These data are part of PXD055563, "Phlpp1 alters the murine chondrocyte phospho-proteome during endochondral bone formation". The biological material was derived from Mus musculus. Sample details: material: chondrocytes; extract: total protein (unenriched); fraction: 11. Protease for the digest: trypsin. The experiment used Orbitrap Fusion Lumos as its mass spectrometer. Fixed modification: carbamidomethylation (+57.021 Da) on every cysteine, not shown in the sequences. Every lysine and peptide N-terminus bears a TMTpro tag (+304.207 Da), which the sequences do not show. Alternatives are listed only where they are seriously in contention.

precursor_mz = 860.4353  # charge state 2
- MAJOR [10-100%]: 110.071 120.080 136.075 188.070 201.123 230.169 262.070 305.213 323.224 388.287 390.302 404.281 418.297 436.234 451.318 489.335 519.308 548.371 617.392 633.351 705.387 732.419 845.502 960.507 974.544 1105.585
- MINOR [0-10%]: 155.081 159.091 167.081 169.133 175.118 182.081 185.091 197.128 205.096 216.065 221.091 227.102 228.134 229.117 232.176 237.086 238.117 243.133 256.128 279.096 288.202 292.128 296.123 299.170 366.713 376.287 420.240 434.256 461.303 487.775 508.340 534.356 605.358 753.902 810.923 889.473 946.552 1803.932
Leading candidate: IAQDLEMYGVNY (confidence 99%)
Chemical formula: C71[13C]7H119N15[15N]2O24S | Error: +2.9 ppm | Intensity explained: 48% | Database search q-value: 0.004 | Observed mass: 1718.856 Da | Peptide ends: one end was not made by the enzyme | Residues whose order the peaks leave open: Y8-V10
Peak annotations: 182.081 y1; 296.123 y2; 418.297 b1; 489.335 b2; 617.392 b3; 732.419 b4; 845.502 b5; 974.544 b6; 1105.585 b7; 279.096 y2-NH3; 390.302 a1; 946.552 a6; 201.123 int(DL-CO); 221.091 int(YG); 229.117 int(DL); 243.133 int(LE); 136.075 imm Y; 305.213 cleaved tag